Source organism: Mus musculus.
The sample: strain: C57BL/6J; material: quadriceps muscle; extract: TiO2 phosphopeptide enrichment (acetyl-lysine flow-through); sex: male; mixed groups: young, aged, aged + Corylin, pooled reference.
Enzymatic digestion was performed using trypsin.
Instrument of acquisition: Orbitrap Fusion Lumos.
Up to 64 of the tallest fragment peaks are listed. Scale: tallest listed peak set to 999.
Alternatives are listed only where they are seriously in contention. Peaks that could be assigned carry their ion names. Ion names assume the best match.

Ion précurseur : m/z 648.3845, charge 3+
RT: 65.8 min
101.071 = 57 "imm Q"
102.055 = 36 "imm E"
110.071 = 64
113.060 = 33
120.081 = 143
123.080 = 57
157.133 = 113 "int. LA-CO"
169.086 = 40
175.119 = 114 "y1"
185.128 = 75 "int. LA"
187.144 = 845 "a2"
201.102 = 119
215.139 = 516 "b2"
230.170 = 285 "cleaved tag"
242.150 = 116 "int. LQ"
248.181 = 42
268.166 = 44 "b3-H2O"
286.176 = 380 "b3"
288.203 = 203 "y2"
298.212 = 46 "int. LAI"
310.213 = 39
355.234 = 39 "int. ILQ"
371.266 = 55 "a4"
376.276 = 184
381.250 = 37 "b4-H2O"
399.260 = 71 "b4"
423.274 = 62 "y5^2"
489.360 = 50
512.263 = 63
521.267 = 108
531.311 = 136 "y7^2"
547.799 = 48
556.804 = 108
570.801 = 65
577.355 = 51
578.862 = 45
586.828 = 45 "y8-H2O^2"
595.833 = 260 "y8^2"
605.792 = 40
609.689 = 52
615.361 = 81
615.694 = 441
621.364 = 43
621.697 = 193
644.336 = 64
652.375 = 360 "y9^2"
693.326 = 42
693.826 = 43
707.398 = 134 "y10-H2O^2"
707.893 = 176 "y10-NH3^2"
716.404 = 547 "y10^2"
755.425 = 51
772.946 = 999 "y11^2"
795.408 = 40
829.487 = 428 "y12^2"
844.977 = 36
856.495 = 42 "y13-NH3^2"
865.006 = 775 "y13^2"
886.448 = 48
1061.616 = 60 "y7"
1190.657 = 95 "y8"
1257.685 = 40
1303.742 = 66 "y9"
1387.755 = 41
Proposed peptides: {"TLAILQIESEK[+229.1629]AELR": 0.99}
Chemical formula: C83[13C]4H152N21[15N]O27
Calculated mass: 1942.1302 Da
Error: +0.8 ppm
Matched intensity: 74%
Backbone bonds with an ion: 10 of 14
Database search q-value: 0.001
Source protein: NADH dehydrogenase [ubiquinone] 1 beta subcomplex subunit 5, mitochondrial (Ndufb5, Q9CQH3)
Organism: Mus musculus